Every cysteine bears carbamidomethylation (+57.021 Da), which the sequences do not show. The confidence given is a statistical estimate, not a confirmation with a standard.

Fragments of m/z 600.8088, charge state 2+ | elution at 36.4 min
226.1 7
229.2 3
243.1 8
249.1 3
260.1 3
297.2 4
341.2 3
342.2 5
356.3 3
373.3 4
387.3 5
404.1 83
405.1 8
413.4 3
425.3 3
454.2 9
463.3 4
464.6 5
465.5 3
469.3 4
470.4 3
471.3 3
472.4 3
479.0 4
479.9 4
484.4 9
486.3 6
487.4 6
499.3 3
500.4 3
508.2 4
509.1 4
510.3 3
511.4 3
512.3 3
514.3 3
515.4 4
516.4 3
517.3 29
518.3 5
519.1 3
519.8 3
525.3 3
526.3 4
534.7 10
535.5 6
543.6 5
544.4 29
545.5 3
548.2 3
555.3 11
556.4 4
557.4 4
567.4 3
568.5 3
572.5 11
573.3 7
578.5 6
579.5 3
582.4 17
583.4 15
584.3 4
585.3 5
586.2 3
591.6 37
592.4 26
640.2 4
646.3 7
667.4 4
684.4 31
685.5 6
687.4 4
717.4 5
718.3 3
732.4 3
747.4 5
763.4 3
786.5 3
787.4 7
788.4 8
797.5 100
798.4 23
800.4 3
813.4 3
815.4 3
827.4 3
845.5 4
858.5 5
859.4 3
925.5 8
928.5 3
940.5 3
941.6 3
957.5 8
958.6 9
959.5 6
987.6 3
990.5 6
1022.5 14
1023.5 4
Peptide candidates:
1. DRVLAELPQC 99%
Chemical formula: C50H85N15O17S
Calculated monoisotopic mass: 1199.5969 Da
Share of listed intensity explained: 48%
Bond coverage: 5 of 9
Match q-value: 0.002
Precursor neutral mass: 1199.603 Da
Order taken from the database: D1-L4, P8-Q9
Fragment ions: 404.1 is y_3; 405.1 is y_3 M+1; 484.4 is b_4; 517.3 is y_4; 518.3 is y_4 M+1; 555.3 is b_5; 556.4 is b_5 M+1; 591.6 is parent-H2O^2; 646.3 is y_5; 667.4 is b_6-NH3; 684.4 is b_6; 685.5 is b_6 M+1; 717.4 is y_6; 718.3 is y_6 M+1; 797.5 is b_7; 798.4 is b_7 M+1; 813.4 is y_7-NH3; 1022.5 is b_9; 1023.5 is b_9 M+1

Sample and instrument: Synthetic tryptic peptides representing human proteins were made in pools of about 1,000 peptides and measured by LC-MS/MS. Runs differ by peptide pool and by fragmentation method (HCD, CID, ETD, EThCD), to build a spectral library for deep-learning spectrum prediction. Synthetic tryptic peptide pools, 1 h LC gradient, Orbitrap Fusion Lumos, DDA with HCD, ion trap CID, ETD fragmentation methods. Conditions of this sample: run type: standard; material: synthetic tryptic peptide pool. MS2 fragmentation method: CID. Fragment tolerance: 0.5 m/z. The peptides are synthetic standards.